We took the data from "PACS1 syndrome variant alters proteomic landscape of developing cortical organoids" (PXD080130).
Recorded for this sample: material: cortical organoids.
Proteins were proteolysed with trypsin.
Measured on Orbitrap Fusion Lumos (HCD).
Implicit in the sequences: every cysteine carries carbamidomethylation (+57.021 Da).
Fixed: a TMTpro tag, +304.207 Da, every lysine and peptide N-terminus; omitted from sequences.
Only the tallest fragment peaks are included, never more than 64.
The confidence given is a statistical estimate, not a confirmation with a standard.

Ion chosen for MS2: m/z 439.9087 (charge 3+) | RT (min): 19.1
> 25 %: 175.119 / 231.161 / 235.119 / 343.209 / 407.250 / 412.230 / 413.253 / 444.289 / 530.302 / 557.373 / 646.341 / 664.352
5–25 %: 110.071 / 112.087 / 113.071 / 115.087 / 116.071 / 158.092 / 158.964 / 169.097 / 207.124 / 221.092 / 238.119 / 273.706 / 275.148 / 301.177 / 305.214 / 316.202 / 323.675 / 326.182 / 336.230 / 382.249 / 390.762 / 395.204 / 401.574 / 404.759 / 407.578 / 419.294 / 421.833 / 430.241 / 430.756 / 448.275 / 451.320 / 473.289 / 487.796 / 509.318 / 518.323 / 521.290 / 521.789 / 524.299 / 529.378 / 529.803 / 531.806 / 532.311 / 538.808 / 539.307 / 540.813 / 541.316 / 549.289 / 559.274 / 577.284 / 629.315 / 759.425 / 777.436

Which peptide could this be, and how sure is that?
RIPHS[Phospho]PAR, very strong

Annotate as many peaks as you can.
immonium H 110.071
immonium R-NH3 112.087
y1-NH3 158.092
int(PA) 169.097
y1 175.119
int(PH-CO) 207.124
b1^2 231.161
int(PH) 235.119
y5-H3PO4^2 275.148
cleaved tag 305.214
y6-H3PO4^2 323.675
y3-NH3 326.182
b3^2 336.230
y3 343.209
b4^2 404.759
precursor-H3PO4^3 407.250
y4-H3PO4 412.230
b6-H3PO4^2 487.796
y5-H3PO4 549.289
b2-NH3 557.373
y6-H3PO4 646.341
y7-H3PO4 759.425

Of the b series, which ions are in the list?
b1, b3 and b4.

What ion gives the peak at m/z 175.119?
The peak at m/z 175.119 is the ion y1, which here means the last residue (R), charge 1+.

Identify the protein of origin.
Liprin-alpha-1 (PPFIA1, Q13136), residues 704 to 711.

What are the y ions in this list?
y1 and y3.